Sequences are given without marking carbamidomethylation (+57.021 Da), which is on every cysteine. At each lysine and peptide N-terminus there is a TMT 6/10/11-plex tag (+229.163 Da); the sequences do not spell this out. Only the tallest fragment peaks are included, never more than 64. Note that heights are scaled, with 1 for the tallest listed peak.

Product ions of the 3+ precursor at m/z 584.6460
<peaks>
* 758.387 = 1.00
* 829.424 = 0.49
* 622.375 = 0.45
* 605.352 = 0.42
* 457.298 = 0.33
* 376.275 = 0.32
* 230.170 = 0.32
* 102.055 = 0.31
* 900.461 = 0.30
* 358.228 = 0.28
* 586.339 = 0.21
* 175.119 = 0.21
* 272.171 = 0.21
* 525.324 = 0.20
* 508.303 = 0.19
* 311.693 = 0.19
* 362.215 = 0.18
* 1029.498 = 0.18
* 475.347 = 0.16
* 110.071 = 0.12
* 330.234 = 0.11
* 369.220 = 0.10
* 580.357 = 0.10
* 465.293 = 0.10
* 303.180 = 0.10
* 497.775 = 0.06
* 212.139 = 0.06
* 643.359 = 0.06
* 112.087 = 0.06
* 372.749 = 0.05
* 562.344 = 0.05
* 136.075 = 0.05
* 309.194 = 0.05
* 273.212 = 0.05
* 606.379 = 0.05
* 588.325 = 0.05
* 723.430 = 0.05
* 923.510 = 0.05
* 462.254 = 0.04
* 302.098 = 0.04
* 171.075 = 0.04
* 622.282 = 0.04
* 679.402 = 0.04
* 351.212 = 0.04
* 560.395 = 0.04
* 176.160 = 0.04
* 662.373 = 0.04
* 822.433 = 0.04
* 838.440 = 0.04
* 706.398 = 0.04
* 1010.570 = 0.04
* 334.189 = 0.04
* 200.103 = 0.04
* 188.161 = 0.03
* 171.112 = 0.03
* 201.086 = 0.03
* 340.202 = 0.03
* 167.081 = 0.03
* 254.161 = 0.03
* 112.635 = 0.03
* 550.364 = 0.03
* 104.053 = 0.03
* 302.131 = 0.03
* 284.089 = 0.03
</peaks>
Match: QVEGDAAETPPRPR - 0.99
Elemental formula: C71[13C]4H123N22[15N]O25
Theoretical neutral mass: 1750.9165 Da
Error: -0.2 ppm
Explained intensity: 76%
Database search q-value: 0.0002
Fragment annotation:
- E immonium, 102.055
- R-NH3 immonium, 112.087
- y(1), 175.119
- int(AE), 201.086
- cleaved tag, 230.170
- y(2)-H2O, 254.161
- y(2), 272.171
- int(EGD-H2O), 284.089
- int(EGD), 302.098
- y(5)-NH3++, 303.180
- y(5)++, 311.693
- a(1), 330.234
- int(PPR), 351.212
- b(1), 358.228
- y(6)++, 362.215
- b(2), 457.298
- y(8)++, 462.254
- y(9)++, 497.775
- y(4)-NH3, 508.303
- y(4), 525.324
- b(3), 586.339
- y(5)-NH3, 605.352
- y(5), 622.375
- b(4), 643.359
- y(6)-NH3, 706.398
- y(6), 723.430
- b(5), 758.387
- b(6), 829.424
- b(7), 900.461
- y(8), 923.510
- b(8), 1029.498

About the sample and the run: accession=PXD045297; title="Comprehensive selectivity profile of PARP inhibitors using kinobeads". Sampled organism(s): Homo sapiens. Experimental condition: material: lysate mix of HEK293, K-562, HepG2 cells and placenta; method: kinobeads pull-down, TMT labelled. Protein cleavage by trypsin.